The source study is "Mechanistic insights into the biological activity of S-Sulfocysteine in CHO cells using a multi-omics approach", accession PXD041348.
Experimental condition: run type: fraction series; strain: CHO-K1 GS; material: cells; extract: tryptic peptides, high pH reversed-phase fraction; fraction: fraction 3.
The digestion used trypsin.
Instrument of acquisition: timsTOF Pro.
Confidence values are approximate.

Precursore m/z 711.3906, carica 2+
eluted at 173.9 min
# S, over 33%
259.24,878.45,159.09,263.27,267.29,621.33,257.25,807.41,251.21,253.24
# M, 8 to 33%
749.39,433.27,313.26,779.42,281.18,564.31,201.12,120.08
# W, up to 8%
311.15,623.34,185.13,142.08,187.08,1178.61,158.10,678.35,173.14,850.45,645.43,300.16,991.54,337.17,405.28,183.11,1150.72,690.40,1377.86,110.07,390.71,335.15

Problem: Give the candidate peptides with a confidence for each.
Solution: [+304.2071]-QMGWALADLL
Posterior probability: 0.98

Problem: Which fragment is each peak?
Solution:
m/z 159.09: imm. W
m/z 300.16: int(LAD)
m/z 405.28: a1
m/z 433.27: b1
m/z 564.31: b2
m/z 621.33: b3
m/z 779.42: a4
m/z 807.41: b4
m/z 850.45: a5
m/z 878.45: b5
m/z 991.54: b6

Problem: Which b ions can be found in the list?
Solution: b1, b2, b3, b4, b5 and b6.

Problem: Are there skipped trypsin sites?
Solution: No site was missed.

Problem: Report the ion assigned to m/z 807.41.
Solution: The ion b4 gives the peak at m/z 807.41; it corresponds to the first 4 residues (QMGW), charge 1+.

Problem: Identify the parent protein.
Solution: Translocator protein (Tspo, G3HXT9), residues 104 to 113 (not unique: other genes encoding it, 1).